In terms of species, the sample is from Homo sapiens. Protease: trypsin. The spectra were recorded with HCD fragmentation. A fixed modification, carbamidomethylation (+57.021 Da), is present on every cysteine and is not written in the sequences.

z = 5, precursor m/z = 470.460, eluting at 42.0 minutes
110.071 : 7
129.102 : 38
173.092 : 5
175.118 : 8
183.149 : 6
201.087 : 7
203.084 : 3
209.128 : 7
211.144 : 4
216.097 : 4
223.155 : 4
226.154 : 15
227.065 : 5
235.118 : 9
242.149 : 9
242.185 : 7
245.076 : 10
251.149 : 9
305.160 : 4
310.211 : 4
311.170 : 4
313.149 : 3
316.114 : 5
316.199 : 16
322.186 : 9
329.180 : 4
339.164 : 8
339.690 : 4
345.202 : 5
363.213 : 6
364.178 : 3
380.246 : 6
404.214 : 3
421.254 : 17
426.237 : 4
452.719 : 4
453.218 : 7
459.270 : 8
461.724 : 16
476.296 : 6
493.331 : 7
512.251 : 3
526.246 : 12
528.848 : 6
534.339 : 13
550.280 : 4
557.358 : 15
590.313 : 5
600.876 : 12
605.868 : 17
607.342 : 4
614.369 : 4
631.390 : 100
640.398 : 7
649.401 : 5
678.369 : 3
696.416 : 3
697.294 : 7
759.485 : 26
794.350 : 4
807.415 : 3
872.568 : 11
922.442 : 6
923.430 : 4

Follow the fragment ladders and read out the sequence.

The precursor has m/z 470.460 and charge 5+, which gives a neutral mass of 2347.264 Da.

y-ion ladder, read starting at the C-terminus, from H2O plus a proton (19.018):
y1 175.118: +156.100 = R
y2 322.186: +147.068 = F
y3 421.254: +99.068 = V
y4 534.339: +113.085 = L/I
y5 631.390: +97.051 = P
y6 759.485: +128.095 = K
y7 872.568: +113.083 = L/I
The last y ion falls 1475.70 short of MH+, which corresponds to a gap, left open

For the b series, read from the N-terminus and start from a proton (1.007):
b2 226.154: +225.147 = a gap, perhaps K + P
b3 363.213: +137.059 = H
b4 476.296: +113.083 = L/I
b5 607.342: +131.046 = M
b6 678.369: +71.027 = A
b7 807.415: +129.046 = E
b8 922.442: +115.027 = D

Joining the ladders at b 922.442 and y 872.568: 554.27 = a gap, left open

So far the sequence reads (225.147 Da)HLMAED(554.27 Da)LKPLVFR, with masses in place of the unread parts. L stands for leucine or isoleucine, which have the same mass.

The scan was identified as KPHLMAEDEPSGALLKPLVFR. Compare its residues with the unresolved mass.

225.147 = KP (calculated 225.148)
554.27 = EPSGAL (calculated 554.270)
Total: 2347.272 Da calculated, 2347.264 Da from the precursor.

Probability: 99%
Fragment matches: y1 +R 175.118; y2 +F 322.186; y3 +V 421.254; y4 +L 534.339; y5 +P 631.390; y5^2 316.199; y6 +K 759.485; y6^2 380.246; y7 +L 872.568; y8^2 +L 493.331; y9^2 +A 528.848; y10^2 +G 557.358; y11^2 +S 600.876; y12^2 +P 649.401; b2 +KP 226.154; b3 +H 363.213; b4 +L 476.296; b5 +M 607.342; b6 +A 678.369; b6^2 339.690; b7 +E 807.415; b7^2 404.214; b8 +D 922.442; b8^2 461.724; b9^2 +E 526.246; y2-17 305.160; y5-17 614.369; y12-18^2 640.398; b2-17 209.128; b3-18 345.202; b4-17 459.270; b5-17 590.313; b8-18^2 452.719; internal AE-28 173.092; internal PL-28 183.149; internal AE 201.087; internal MA 203.084; internal PL 211.144; internal SGA 216.097; internal HL-28 223.155; internal ED-18 227.065; internal PH 235.118; internal GAL 242.149; internal LK 242.185; internal ED 245.076; internal HL 251.149; internal PLV 310.211; internal PSGA 313.149; internal AED 316.114; internal SGAL 329.180; internal PHLMA 550.280; imm. H 110.071